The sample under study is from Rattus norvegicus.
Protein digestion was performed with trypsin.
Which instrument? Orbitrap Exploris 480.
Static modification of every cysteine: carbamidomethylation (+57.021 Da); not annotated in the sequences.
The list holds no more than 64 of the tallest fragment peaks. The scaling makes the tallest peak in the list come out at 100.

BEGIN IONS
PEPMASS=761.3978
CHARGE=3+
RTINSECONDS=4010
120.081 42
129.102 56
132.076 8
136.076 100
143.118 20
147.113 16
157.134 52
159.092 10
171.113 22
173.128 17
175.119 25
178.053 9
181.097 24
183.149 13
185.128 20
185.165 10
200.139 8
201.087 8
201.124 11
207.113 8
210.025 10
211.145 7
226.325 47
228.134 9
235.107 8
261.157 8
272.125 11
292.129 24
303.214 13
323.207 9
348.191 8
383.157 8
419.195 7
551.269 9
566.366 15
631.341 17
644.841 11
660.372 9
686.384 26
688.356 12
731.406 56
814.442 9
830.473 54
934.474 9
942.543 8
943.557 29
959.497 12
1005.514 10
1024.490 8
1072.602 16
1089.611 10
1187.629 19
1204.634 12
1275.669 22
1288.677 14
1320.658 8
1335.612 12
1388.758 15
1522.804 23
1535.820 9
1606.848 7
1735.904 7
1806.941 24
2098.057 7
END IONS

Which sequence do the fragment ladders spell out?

The precursor, m/z 761.3978 with charge state 3+, has neutral mass 2281.172 Da.

Reading from the C-terminal end, the y series starts at water plus a proton (19.018):
y1 147.113: +128.095 = K
y 686.384: +539.271 = an unread stretch
y 814.442: +128.058 = Q
y 942.543: +128.101 = K
y 1089.611: +147.068 = F
y 1204.634: +115.023 = D
y 1275.669: +71.035 = A
y 1388.758: +113.089 = L/I
y 1535.820: +147.062 = F
y 1606.848: +71.028 = A
y 1735.904: +129.056 = E
y 1806.941: +71.037 = A
y 2098.057: +291.116 = a gap (could be Q + Y, in either order)
The whole peptide (MH+) lies 184.12 above the last y ion, matching a gap (could be A + L/I, in either order)

b fragments, read from the N-terminus, starting with one proton (1.007):
b2 185.128: +184.121 = a gap (could be A + L/I, in either order)
b3 348.191: +163.063 = Y

b 348.191 plus y 1806.941 differs from the neutral mass plus two protons by 128.05 = Q

What the steps support is [184.121]YQAEAFLADFKQ[539.271]K; they leave the rest open. Leu and Ile weigh the same, so both are written L.

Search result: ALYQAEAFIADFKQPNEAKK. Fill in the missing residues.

AL weighs 184.121, for the gap of 184.121.
PNEAK weighs 539.270, for the gap of 539.271.
Its calculated mass is 2281.174 Da, and the precursor gives 2281.172.

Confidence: 0.99
Fragment assignments: 120.081 is imm. F | 129.102 is y1-H2O | 136.076 is imm. Y | 147.113 is y1 | 157.134 is a2 | 185.128 is b2 | 272.125 is AEA internal | 348.191 is b3 | 419.195 is AEAF internal | 686.384 is y6 | 814.442 is y7 | 942.543 is y8 | 959.497 is y17-NH3++ | 1089.611 is y9 | 1204.634 is y10 | 1275.669 is y11 | 1388.758 is y12 | 1535.820 is y13 | 1606.848 is y14 | 1735.904 is y15 | 1806.941 is y16 | 2098.057 is y18